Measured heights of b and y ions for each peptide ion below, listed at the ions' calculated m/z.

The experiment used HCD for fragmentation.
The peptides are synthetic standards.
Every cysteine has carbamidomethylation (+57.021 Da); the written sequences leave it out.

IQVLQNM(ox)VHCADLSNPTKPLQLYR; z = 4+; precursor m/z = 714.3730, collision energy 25
871.781 / 100 <y22(3+)>; 242.150 / 53 <b2>; 838.758 / 48 <y21(3+)>; 839.770 / 24 <b22(3+)>; 341.218 / 17 <b3>; 801.063 / 17 <y20(3+)>; 758.377 / 11 <y19(3+)>; 789.462 / 11 <y6>; 802.075 / 8 <b21(3+)>; 914.467 / 6 <y23(3+)>
956.989 / 5 <y16(2+)>; 454.302 / 3 <b4>; 558.332 / 3 <y9(2+)>; 759.389 / 3 <b20(3+)>; 888.459 / 3 <y15(2+)>

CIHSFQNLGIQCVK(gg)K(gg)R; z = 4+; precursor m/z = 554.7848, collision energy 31
608.833 / 100 <y8(2+)>; 918.494 / 53 <y5>; 887.383 / 46 <b7>; 659.395 / 35 <y3>; 523.780 / 26 <y6(2+)>; 175.119 / 25 <y1>; 580.322 / 24 <y7(2+)>; 773.340 / 24 <b6>; 417.257 / 20 <y2>; 665.375 / 20 <y9(2+)>
758.463 / 20 <y4>; 444.195 / 19 <b7(2+)>; 722.396 / 18 <y10(2+)>; 1046.552 / 18 <y6>; 498.213 / 16 <b4>; 645.281 / 16 <b5>; 459.751 / 13 <y5(2+)>; 387.174 / 12 <b6(2+)>; 411.181 / 12 <b3>; 274.122 / 8 <b2>
500.737 / 6 <b8(2+)>; 648.339 / 5 <y14(3+)>; 323.144 / 4 <b5(2+)>; 1057.488 / 4 <b9>

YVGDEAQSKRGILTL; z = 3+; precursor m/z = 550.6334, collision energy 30
694.381 / 100 <y13(2+)>; 743.915 / 20 <y14(2+)>; 263.139 / 11 <b2>; 608.356 / 10 <y11(2+)>; 132.102 / 6 <y1>; 233.150 / 5 <y2>; 543.835 / 4 <y10(2+)>; 665.870 / 3 <y12(2+)>; 887.567 / 3 <y8>; 1015.626 / 2 <y9>

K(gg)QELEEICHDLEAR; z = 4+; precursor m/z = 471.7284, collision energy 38
603.310 / 100 <y5>; 740.369 / 88 <y6>; 900.399 / 76 <y7>; 246.156 / 74 <y2>; 500.246 / 67 <b3>; 488.283 / 63 <y4>; 450.703 / 58 <y7(2+)>; 370.688 / 46 <y6(2+)>; 175.119 / 33 <y1>; 375.199 / 22 <y3>
507.245 / 17 <y8(2+)>; 1013.483 / 15 <y8>; 636.288 / 14 <y10(2+)>; 613.330 / 13 <b4>; 571.767 / 11 <y9(2+)>; 742.373 / 9 <b5>; 1142.526 / 7 <y9>; 1271.568 / 6 <y10>; 692.830 / 4 <y11(2+)>; 371.690 / 3 <b5(2+)>
466.210 / 3 <b10(3+)>; 1144.530 / 3 <b8>; 250.627 / 2 <b3(2+)>

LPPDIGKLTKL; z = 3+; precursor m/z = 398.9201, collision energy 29
492.808 / 100 <y9(2+)>; 541.334 / 79 <y10(2+)>; 659.445 / 18 <y6>; 772.529 / 14 <y7>; 887.556 / 14 <y8>; 260.197 / 13 <y2>; 386.768 / 13 <y7(2+)>; 211.144 / 12 <b2>; 474.329 / 9 <y4>; 984.609 / 8 <y9>
132.102 / 7 <y1>; 532.329 / 6 <b10(2+)>; 423.224 / 4 <b4>; 444.282 / 4 <y8(2+)>; 602.424 / 3 <y5>; 330.226 / 2 <y6(2+)>; 721.424 / 2 <b7>; 237.668 / 1 <y4(2+)>; 301.715 / 1 <y5(2+)>

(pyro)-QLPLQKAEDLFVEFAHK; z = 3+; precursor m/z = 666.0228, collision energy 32
730.388 / 100 <y6>; 631.320 / 90 <y5>; 877.457 / 55 <y7>; 1006.520 / 54 <b9>; 502.277 / 39 <y4>; 284.172 / 38 <y2>; 322.176 / 25 <b3>; 439.232 / 23 <y7(2+)>; 365.698 / 20 <y6(2+)>; 355.209 / 18 <y3>
717.375 / 15 <y12(2+)>; 1119.604 / 14 <b10>; 886.473 / 12 <y15(2+)>; 147.113 / 10 <y1>; 435.260 / 10 <b4>; 762.451 / 8 <b7>; 225.123 / 7 <b2>; 495.774 / 7 <y8(2+)>; 503.764 / 7 <b9(2+)>; 563.319 / 7 <b5>
781.404 / 7 <y13(2+)>; 837.946 / 7 <y14(2+)>; 891.493 / 7 <b8>; 990.541 / 6 <y8>; 1105.568 / 6 <y9>; 1266.673 / 5 <b11>; 1305.647 / 4 <y11>; 560.306 / 3 <b10(2+)>; 653.327 / 3 <y11(2+)>; 553.287 / 2 <y9(2+)>
633.840 / 2 <b11(2+)>; 691.414 / 2 <b6>; 1234.610 / 2 <y10>; 316.164 / 1 <y5(2+)>; 446.250 / 1 <b8(2+)>; 1433.742 / 1 <y12>

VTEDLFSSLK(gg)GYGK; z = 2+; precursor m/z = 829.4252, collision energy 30
953.505 / 100 <y8>; 1100.573 / 95 <y9>; 424.219 / 48 <y4>; 445.193 / 39 <b4>; 866.473 / 36 <y7>; 666.357 / 32 <y5>; 201.123 / 28 <b2>; 204.134 / 26 <y2>; 1213.658 / 20 <y10>; 1328.684 / 20 <y11>
779.441 / 16 <y6>; 1457.727 / 14 <y12>; 558.277 / 11 <b5>; 147.113 / 8 <y1>; 367.198 / 8 <y3>; 729.367 / 6 <y12(2+)>; 779.891 / 6 <y13(2+)>; 705.345 / 5 <b6>; 330.166 / 4 <b3>; 550.790 / 3 <y9(2+)>
664.846 / 3 <y11(2+)>; 1234.631 / 3 <b10>; 477.256 / 2 <y8(2+)>; 607.332 / 2 <y10(2+)>; 756.372 / 2 <b13(2+)>

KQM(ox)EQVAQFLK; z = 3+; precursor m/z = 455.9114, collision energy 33
606.361 / 100 <y5>; 407.265 / 43 <y3>; 147.113 / 34 <y1>; 533.239 / 33 <b4>; 705.429 / 30 <y6>; 661.297 / 29 <b5>; 260.197 / 28 <y2>; 535.324 / 24 <y4>; 404.196 / 21 <b3>; 267.123 / 10 <b4(2+)>
331.152 / 9 <b5(2+)>; 257.161 / 7 <b2>; 760.366 / 7 <b6>; 202.602 / 3 <b3(2+)>; 303.684 / 2 <y5(2+)>; 380.687 / 2 <b6(2+)>; 268.166 / 1 <y4(2+)>; 959.461 / 1 <b8>

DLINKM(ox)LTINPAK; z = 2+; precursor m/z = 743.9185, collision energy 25
573.321 / 100 <y10(2+)>; 629.863 / 89 <y11(2+)>; 903.497 / 72 <y8>; 429.246 / 65 <y4>; 315.203 / 64 <y3>; 1145.635 / 56 <y10>; 1058.591 / 44 <b9>; 643.377 / 38 <y6>; 229.118 / 34 <b2>; 756.461 / 30 <y7>
686.405 / 29 <y12(2+)>; 1172.634 / 25 <b10>; 147.113 / 23 <y1>; 584.340 / 21 <b5>; 844.460 / 17 <b7>; 342.202 / 15 <b3>; 542.330 / 14 <y5>; 731.376 / 13 <b6>